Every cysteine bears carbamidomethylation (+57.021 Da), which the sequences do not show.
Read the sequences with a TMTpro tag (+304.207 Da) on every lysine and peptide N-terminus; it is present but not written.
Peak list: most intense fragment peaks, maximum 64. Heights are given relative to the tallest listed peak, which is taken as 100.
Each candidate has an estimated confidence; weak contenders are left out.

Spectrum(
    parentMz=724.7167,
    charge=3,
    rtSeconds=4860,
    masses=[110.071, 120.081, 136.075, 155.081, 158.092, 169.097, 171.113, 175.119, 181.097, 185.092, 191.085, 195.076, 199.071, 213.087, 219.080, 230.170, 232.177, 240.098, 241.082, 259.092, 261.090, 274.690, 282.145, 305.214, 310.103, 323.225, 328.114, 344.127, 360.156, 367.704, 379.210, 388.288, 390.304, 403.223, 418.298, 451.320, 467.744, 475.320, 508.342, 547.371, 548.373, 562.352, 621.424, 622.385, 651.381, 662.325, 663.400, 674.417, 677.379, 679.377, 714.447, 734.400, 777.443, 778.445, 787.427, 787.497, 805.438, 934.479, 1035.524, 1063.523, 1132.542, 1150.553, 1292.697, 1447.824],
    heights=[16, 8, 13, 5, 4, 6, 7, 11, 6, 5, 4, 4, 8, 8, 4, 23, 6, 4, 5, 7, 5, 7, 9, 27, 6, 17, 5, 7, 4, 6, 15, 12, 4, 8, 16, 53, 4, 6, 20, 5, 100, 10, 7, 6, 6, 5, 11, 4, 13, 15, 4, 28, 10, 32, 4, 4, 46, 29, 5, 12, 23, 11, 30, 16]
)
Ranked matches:
- LGSDGAEESMETLPK | 0.99
Calculated mass: 2171.1277 Da; Mass error: +0.3 ppm; Backbone bonds with an ion: 11 of 14; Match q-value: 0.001; Protein: Nucleolar RNA helicase 2 (Ddx21, Q9JIK5); Location: 11-25; Species: Mus musculus; Measured neutral mass: 2171.128 Da; Order taken from the database: M10-L13
Peak labels:
191.085 → SM-CO internal
219.080 → SM internal
241.082 → EE-H2O internal
259.092 → EE internal
261.090 → ME internal
274.690 → y2++
305.214 → cleaved tag
390.304 → a1
418.298 → b1
451.320 → y1
475.320 → b2
548.373 → y2
562.352 → b3
677.379 → b4
734.400 → b5
777.443 → a6
787.427 → b6-H2O
805.438 → b6
934.479 → b7
1035.524 → a8
1063.523 → b8
1132.542 → b9-H2O
1150.553 → b9

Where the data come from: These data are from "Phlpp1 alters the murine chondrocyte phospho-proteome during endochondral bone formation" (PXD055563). Organism of origin: Mus musculus. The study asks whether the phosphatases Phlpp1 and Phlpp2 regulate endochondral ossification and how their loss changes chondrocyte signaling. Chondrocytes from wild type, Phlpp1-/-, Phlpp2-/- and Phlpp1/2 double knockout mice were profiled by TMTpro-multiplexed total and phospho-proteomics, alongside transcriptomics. Sample conditions: material: chondrocytes; extract: total protein (unenriched); fraction: 07. Peptides were produced with trypsin as the protease. The mass spectrometer used for acquisition was Orbitrap Fusion Lumos.